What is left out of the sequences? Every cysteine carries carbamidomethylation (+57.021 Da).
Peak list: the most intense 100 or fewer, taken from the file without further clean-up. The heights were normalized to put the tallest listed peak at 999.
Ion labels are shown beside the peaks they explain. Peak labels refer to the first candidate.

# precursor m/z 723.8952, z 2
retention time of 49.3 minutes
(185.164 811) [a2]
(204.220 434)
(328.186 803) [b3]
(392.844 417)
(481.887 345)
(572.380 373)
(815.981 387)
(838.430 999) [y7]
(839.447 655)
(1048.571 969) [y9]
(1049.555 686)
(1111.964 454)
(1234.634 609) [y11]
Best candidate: LVDAPLPAWTHAR, fairly high
Modifications: none; Chemical formula: C67H103N19O17; Theoretical neutral mass: 1445.7779 Da; Precursor mass error: -1.4 ppm; Bonds covered: 4 of 12; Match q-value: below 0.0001; Protein: Mycocerosate synthase (mas, A0ABD4Q2W2)

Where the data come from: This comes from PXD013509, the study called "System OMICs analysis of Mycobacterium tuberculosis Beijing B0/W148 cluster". The biological source of the sample is Mycobacterium tuberculosis. Recorded for this sample: material: cells; medium: Middlebrook 7H9 with OADC; extract: whole-cell lysate, in-gel trypsin digest. The peptides come from proteins digested with trypsin. Tandem mass spectra were obtained on Q Exactive.